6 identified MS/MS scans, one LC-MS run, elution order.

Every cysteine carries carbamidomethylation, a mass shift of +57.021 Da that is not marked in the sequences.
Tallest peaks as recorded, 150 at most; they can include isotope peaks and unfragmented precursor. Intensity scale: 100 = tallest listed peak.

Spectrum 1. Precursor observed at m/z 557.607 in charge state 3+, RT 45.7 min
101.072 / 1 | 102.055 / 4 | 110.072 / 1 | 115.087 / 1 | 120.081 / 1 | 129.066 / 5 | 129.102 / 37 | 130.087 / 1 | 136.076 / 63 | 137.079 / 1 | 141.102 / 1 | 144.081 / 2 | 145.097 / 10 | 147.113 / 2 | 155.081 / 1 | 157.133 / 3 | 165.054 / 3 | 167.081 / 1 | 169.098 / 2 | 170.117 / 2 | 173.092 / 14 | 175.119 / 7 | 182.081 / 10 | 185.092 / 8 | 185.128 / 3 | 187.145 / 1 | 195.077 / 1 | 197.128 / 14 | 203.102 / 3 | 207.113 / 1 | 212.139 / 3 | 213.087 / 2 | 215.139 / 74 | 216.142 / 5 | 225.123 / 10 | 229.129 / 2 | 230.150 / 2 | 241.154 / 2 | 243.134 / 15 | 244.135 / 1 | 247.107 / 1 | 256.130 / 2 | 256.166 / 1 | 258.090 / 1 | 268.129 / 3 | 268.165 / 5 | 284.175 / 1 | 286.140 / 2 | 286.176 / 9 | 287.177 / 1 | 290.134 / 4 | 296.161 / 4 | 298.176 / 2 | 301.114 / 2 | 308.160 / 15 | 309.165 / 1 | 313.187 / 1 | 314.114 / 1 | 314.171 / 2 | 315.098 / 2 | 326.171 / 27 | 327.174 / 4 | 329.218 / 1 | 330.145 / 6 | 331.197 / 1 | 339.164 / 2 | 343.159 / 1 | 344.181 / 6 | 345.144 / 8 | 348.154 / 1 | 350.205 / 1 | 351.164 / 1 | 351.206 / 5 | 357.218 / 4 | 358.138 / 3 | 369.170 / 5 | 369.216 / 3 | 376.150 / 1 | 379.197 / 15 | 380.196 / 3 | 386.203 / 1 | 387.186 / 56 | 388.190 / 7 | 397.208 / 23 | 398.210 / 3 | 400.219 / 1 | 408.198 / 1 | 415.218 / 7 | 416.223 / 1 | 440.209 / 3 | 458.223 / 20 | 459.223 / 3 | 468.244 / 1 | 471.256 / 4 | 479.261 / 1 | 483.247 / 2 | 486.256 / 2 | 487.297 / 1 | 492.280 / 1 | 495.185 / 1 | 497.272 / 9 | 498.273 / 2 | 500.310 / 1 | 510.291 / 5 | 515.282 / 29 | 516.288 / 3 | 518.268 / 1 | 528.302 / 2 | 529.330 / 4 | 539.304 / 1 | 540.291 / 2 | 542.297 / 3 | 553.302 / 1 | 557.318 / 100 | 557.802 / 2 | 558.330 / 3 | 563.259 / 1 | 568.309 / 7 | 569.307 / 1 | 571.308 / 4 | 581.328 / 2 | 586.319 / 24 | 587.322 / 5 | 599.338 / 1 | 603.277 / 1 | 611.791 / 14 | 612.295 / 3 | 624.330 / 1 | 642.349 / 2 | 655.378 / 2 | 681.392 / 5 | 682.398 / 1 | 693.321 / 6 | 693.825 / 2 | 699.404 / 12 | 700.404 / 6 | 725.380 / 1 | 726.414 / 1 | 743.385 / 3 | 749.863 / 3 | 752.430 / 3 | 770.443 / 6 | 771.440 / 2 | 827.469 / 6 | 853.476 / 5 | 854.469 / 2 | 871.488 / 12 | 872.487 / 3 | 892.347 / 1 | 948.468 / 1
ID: ATIYPCPEHAAERR (very likely)
Share of listed intensity explained: 16% | Bonds covered: 6 of 13 | Observed mass: 1669.799 Da
Peaks accounted for: imm. Y at 136.076 | y10++ at 611.791 | b2 at 173.092 | a2 at 145.097 | b3 at 286.176 | y1 at 175.119 | y11++ at 693.321 | b3-H2O at 268.165 | imm. E at 102.055 | y12++ at 749.863 | y10++ isotope at 612.295 | y8++ at 483.247 | y11++ isotope at 693.825 | y10-NH3++ at 603.277 | b2-H2O at 155.081 | imm. Y isotope at 137.079 | imm. H at 110.072 | b3 isotope at 287.177 | y8-NH3 at 948.468 | y9++ at 563.259

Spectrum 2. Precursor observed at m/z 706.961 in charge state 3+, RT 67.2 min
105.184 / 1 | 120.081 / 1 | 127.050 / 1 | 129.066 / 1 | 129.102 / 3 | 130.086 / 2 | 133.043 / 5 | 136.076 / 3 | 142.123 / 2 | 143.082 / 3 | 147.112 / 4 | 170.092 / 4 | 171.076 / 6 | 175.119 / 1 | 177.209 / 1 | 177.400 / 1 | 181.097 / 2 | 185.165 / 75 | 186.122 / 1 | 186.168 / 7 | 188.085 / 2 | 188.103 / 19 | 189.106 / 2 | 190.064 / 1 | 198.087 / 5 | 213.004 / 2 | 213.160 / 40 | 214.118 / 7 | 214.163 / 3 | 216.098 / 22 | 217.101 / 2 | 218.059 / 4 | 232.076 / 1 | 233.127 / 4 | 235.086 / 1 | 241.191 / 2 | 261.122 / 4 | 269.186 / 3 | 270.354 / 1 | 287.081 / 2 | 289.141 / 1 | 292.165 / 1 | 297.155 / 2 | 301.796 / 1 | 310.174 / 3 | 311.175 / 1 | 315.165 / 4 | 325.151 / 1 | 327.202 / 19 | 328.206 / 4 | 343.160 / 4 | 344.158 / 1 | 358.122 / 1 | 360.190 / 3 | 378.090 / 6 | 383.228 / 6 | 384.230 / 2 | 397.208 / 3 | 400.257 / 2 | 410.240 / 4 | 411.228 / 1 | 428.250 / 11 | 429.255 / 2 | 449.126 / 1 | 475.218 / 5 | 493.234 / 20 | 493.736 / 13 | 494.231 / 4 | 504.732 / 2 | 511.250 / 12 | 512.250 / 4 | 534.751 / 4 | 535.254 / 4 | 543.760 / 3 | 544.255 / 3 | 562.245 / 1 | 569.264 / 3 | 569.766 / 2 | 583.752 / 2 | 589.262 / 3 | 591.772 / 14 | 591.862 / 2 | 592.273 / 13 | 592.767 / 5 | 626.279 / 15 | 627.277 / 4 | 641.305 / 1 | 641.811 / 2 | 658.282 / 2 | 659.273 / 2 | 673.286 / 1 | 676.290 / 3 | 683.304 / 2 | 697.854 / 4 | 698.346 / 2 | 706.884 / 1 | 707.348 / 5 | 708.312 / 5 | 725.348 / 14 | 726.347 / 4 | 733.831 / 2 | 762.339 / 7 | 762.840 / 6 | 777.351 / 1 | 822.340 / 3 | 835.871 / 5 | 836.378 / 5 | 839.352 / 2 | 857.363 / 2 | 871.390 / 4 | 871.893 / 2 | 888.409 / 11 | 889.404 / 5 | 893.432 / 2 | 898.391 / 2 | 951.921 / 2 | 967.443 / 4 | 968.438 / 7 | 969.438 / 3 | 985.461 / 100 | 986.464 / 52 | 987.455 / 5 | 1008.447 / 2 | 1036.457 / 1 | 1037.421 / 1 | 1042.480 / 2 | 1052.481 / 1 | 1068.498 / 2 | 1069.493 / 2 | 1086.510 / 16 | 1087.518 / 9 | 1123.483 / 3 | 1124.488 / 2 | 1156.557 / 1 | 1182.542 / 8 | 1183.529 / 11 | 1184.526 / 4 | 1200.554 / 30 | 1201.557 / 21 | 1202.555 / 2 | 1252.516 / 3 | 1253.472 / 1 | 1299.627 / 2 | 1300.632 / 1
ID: CGCAFGTLEDDGKNCATSR (very likely)
Share of listed intensity explained: 8% | Bonds covered: 11 of 18 | Observed mass: 2117.861 Da
Peaks accounted for: y14++ at 762.339 | b3 at 378.090 | y14++ isotope at 762.840 | y15++ isotope at 836.378 | y15++ at 835.871 | a1 at 133.043 | y16++ at 871.390 | b2 at 218.059 | y10 at 1123.483 | y11 at 1252.516 | y9 at 1008.447 | y13++ at 733.831 | y12++ at 683.304 | y10 isotope at 1124.488 | y8 at 893.432 | y16++ isotope at 871.893 | y9++ at 504.732 | y10++ at 562.245 | a2 at 190.064 | b4 at 449.126 | imm. F at 120.081 | y1 at 175.119
Likely interfering peptide: LVNTPYVDNSYK (2+), giving y1 at 147.112 | b2 at 213.160 | y2 at 310.174 | b3 at 327.202 | y3 at 397.208 | b4 at 428.250 | y4 at 511.250 | y5 at 626.279 | y6 at 725.348 | y7 at 888.409 | y8 at 985.461 | y9 at 1086.510 | y10 at 1200.554 | y11 at 1299.627

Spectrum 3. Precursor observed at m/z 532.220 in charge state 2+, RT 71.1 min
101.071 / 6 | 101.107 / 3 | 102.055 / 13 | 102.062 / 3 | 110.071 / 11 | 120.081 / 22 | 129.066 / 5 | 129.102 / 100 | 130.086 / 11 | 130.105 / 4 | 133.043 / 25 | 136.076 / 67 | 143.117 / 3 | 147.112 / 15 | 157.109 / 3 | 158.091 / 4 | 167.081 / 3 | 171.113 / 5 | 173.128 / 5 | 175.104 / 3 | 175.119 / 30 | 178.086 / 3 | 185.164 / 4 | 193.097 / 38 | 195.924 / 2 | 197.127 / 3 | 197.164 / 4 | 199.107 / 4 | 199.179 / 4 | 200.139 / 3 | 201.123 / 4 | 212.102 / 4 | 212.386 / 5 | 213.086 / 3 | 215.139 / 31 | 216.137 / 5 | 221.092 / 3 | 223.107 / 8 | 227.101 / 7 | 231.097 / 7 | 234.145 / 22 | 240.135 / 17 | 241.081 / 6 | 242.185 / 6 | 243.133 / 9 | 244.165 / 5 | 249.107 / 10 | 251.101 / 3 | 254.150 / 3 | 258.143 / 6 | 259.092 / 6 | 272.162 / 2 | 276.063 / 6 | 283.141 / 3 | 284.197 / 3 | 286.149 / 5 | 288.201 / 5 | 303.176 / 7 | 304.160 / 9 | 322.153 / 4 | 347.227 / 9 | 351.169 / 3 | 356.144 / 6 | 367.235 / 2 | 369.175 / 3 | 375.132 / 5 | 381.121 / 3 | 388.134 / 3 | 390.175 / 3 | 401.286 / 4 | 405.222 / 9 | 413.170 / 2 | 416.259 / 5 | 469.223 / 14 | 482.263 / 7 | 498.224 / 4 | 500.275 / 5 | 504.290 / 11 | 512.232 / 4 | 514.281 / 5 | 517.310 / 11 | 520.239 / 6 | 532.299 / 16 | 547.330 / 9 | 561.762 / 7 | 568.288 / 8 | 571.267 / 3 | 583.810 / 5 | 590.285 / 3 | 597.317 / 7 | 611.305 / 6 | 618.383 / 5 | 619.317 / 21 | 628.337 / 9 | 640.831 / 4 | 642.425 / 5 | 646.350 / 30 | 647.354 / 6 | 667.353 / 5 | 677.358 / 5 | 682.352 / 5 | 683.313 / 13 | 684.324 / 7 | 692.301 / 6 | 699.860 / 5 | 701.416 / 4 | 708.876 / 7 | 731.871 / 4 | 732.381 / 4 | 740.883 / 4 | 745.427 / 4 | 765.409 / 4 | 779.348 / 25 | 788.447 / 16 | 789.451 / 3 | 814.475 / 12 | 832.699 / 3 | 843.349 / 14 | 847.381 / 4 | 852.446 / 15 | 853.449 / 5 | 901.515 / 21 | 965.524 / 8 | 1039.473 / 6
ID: GYCDVFM[+15.9949]R (near certain)
Share of listed intensity explained: 30% | Bonds covered: 6 of 7 | Observed mass: 1062.425 Da
Peaks accounted for: imm. Y at 136.076 | a2 at 193.097 | y1 at 175.119 | y6-CH4SO at 779.348 | imm. C(cam) at 133.043 | imm. F at 120.081 | y5-CH4SO at 619.317 | y6 at 843.349 | y3 at 469.223 | y5 at 683.313 | y4-CH4SO at 504.290 | y3-CH4SO at 405.222 | y4 at 568.288 | int(CDV) at 375.132 | y2 at 322.153 | y1-NH3 at 158.091 | b2 at 221.092 | b3 at 381.121 | y1-H2O at 157.109 | y6-H2O++ at 413.170

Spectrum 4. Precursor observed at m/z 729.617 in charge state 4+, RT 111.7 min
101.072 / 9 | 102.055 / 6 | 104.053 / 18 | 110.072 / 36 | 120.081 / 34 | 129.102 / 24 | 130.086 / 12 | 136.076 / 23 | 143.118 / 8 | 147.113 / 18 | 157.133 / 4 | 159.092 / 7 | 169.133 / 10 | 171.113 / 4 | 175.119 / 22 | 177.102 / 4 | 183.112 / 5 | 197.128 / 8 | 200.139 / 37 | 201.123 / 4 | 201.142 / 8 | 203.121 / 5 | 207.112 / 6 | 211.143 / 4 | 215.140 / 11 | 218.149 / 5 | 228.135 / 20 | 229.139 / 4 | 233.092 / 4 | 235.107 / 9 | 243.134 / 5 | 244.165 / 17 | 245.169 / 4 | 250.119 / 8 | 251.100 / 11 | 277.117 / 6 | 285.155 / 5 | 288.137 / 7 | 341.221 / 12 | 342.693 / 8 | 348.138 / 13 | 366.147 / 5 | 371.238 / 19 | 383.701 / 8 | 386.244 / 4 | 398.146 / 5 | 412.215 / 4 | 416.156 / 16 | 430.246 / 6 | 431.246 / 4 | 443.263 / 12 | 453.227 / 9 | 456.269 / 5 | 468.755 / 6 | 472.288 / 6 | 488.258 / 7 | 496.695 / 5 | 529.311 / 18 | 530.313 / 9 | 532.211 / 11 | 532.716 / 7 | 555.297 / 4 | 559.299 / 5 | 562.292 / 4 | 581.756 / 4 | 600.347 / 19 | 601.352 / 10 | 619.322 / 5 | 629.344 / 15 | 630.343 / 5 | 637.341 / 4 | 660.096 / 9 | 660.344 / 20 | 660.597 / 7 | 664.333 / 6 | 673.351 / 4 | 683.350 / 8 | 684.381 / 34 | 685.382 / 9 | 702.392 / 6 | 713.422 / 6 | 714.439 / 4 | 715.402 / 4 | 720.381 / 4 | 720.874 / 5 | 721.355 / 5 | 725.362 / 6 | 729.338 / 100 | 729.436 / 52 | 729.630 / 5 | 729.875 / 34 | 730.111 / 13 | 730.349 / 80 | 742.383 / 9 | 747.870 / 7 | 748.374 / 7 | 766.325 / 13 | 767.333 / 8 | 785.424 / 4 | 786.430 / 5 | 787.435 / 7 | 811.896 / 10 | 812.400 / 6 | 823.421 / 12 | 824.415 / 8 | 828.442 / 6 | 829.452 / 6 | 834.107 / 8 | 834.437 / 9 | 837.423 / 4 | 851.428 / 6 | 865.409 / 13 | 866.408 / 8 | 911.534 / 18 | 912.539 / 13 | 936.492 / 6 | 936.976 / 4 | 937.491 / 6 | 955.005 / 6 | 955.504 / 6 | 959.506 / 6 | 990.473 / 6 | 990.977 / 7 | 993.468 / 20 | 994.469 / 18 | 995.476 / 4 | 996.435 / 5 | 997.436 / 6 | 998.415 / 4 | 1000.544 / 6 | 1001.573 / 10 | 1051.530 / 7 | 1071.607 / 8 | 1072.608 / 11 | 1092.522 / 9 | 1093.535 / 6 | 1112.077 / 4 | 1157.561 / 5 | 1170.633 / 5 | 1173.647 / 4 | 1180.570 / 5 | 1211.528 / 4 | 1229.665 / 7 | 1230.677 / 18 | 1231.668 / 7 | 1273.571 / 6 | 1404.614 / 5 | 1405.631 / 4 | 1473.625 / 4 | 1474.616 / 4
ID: DYHVERPLLNQEQLEDLGHWGPAAK (near certain)
Share of listed intensity explained: 31% | Bonds covered: 17 of 24 | Observed mass: 2914.439 Da
Peaks accounted for: y2-H2O at 200.139 | imm. H at 110.072 | y1-H2O at 129.102 | imm. Y at 136.076 | b8-NH3 at 993.468 | y23++++ isotope at 660.344 | y1 at 147.113 | b8-NH3 isotope at 994.469 | b3 at 416.156 | y6 at 629.344 | y1-NH3 at 130.086 | y8 at 823.421 | int(LLN) at 341.221 | y5 at 443.263 | a2 at 251.100 | b13++ at 811.896 | y23++++ at 660.096 | y22+++ isotope at 834.437 | imm. Q at 101.072 | y22+++ at 834.107 | y2-H2O isotope at 201.142 | b11++ at 683.350 | y7++ at 383.701 | y23++++ 2nd isotope at 660.597 | b12++ at 747.870 | b12++ isotope at 748.374 | y10 at 1051.530 | imm. W at 159.092 | b16++ isotope at 990.977 | y9 isotope at 937.491 | parent-NH3++++ at 725.362 | y9++ at 468.755 | b16++ at 990.473 | y9 at 936.492 | b13++ isotope at 812.400 | imm. E at 102.055 | y2 at 218.149 | b3-H2O at 398.146 | y6 isotope at 630.343 | y11 at 1180.570 | b10++ at 619.322 | y8++ at 412.215 | b9++ at 562.292 | y2-NH3 at 201.123 | b8-NH3 2nd isotope at 995.476 | y4 at 386.244

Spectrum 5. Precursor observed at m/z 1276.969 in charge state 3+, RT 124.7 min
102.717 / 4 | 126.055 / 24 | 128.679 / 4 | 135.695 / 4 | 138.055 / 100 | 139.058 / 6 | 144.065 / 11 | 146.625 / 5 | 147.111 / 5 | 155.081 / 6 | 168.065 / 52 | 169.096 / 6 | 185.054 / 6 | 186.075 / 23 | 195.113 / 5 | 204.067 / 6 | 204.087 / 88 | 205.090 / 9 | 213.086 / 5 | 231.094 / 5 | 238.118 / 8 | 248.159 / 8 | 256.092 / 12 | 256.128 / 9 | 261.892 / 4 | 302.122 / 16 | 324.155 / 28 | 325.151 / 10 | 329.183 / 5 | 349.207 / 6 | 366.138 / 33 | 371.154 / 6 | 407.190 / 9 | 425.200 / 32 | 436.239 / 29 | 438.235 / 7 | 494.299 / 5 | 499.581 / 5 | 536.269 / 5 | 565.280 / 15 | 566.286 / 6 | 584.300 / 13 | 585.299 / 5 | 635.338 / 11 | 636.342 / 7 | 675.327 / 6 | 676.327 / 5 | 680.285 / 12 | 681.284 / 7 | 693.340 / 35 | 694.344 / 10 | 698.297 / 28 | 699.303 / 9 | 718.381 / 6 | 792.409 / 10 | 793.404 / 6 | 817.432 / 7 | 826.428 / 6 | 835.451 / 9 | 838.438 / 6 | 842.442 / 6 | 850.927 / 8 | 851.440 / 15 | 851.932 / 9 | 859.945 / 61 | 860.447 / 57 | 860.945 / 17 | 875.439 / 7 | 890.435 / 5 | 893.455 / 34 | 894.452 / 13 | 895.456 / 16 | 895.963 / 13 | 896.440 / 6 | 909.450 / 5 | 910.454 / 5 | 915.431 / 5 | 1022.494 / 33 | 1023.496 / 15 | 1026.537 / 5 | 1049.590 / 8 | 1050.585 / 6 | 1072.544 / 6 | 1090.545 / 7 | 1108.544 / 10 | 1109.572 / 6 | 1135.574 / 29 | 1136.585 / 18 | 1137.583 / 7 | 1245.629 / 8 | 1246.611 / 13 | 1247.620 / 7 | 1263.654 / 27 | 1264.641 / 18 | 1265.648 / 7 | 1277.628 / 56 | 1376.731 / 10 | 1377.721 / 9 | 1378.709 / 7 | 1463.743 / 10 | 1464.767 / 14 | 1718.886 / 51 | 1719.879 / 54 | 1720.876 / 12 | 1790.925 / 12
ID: DSAPPETPLSLTLSQNGTTEAPGTSIQLETVQESTTK (near certain)
Share of listed intensity explained: 59% | Bonds covered: 18 of 36 | Observed mass: 3827.885 Da
Peaks accounted for: y16++ at 859.945 | y16++ isotope at 860.447 | y16 isotope at 1719.879 | y16 at 1718.886 | y6 at 693.340 | y8 at 893.455 | y9 at 1022.494 | int(PPET) at 425.200 | y10 at 1135.574 | y4 at 436.239 | int(PPE) at 324.155 | b7 at 698.297 | y11 at 1263.654 | y10 isotope at 1136.585 | y16++ 2nd isotope at 860.945 | y17++ at 895.456 | y16-NH3++ at 851.440 | y9 isotope at 1023.496 | y5 at 565.280 | int(PGTSIQ) at 584.300 | y17++ isotope at 895.963 | y11-NH3 at 1246.611 | y8 isotope at 894.452 | b3-H2O at 256.092 | y16 2nd isotope at 1720.876 | b7-H2O at 680.285 | int(PPETPL) at 635.338 | y6 isotope at 694.344 | y13 at 1463.743 | y12 at 1376.731 | b11 at 1108.544 | y7 at 792.409 | b7 isotope at 699.303 | int(SAP) at 256.128 | y16-H2O++ at 850.927 | int(SAP-H2O) at 238.118 | y11-H2O at 1245.629 | y2 at 248.159 | y10 2nd isotope at 1137.583 | y8-H2O++ at 438.235 | y8-H2O at 875.439 | int(PPETPL) isotope at 636.342 | b11-H2O at 1090.545 | b7-H2O isotope at 681.284 | y11-NH3 isotope at 1247.620 | y3 at 349.207 | y6-H2O at 675.327 | int(PG) at 155.081 | b2-H2O at 185.054 | b4 at 371.154 | y5 isotope at 566.286 | int(AP) at 169.096 | int(ET-H2O) at 213.086 | b9-H2O at 890.435 | int(PP) at 195.113 | y6-H2O isotope at 676.327 | int(PGTSIQ) isotope at 585.299 | y1 at 147.111 | int(ET) at 231.094 | int(LSQ) at 329.183

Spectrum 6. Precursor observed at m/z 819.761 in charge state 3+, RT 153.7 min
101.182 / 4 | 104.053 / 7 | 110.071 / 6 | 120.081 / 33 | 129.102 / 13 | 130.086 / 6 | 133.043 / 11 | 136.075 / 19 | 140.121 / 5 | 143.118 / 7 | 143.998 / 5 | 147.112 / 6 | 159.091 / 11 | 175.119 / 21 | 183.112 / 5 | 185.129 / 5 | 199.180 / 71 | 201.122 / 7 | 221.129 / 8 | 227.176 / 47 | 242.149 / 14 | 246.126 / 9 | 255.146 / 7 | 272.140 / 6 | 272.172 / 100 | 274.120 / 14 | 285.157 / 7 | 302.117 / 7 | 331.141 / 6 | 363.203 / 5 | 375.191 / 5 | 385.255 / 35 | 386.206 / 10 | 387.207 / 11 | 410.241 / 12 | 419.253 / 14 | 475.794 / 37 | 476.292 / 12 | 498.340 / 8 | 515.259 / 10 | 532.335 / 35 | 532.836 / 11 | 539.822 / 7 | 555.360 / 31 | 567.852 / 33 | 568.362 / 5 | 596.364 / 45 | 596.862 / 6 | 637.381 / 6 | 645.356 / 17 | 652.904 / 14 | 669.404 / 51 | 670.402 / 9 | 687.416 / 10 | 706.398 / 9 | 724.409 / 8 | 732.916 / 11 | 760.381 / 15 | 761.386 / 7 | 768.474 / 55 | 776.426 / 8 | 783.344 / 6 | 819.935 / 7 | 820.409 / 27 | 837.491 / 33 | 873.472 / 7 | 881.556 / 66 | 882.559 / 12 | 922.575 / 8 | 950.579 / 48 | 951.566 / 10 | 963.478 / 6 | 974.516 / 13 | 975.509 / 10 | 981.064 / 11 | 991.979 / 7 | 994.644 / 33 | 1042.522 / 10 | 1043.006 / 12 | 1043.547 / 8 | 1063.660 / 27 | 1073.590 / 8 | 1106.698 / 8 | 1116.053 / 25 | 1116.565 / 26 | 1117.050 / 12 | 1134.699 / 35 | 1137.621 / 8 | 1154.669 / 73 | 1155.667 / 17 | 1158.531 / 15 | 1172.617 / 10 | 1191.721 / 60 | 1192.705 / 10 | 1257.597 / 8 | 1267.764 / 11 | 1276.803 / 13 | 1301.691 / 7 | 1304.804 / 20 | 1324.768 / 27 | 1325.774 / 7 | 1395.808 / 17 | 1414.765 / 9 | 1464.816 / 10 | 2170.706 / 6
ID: ILFTGNMEHLEVVTLDIQEQK (near certain)
Share of listed intensity explained: 19% | Bonds covered: 14 of 20 | Observed mass: 2456.261 Da
Peaks accounted for: a2 at 199.180 | b2 at 227.176 | imm. F at 120.081 | y19++ at 1116.053 | y5 at 645.356 | y6 at 760.381 | y1-H2O at 129.102 | y8 at 974.516 | y18++ at 1042.522 | y20++ at 1172.617 | y3-H2O at 386.206 | y12 at 1414.765 | y9 at 1073.590 | y13++ at 776.426 | y11 at 1301.691 | y7 at 873.472 | imm. M at 104.053 | y17++ at 991.979 | y6 isotope at 761.386 | y1 at 147.112 | imm. H at 110.071 | y16++ at 963.478 | y1-NH3 at 130.086
Likely interfering peptide: RPAQLASLLLAGICILVNGIIPR (3+), giving y1 at 175.119 | y2 at 272.172 | y3 at 385.255 | y4 at 498.340 | y5 at 555.360 | b6 at 637.381 | y6 at 669.404 | b7 at 724.409 | y7 at 768.474 | b8 at 837.491 | y8 at 881.556 | b9 at 950.579 | y9 at 994.644 | b10 at 1063.660 | b11 at 1134.699 | y10 at 1154.669 | b12 at 1191.721 | b13 at 1304.804 | y12 at 1324.768 | y13 at 1395.808

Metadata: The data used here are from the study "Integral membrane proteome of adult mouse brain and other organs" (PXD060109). Material from Mus musculus was analysed. The sample: genotype: wild type; material: kidney; extract: integral membrane fraction (carbonate-extracted); time: adult. The proteins had been digested by trypsin.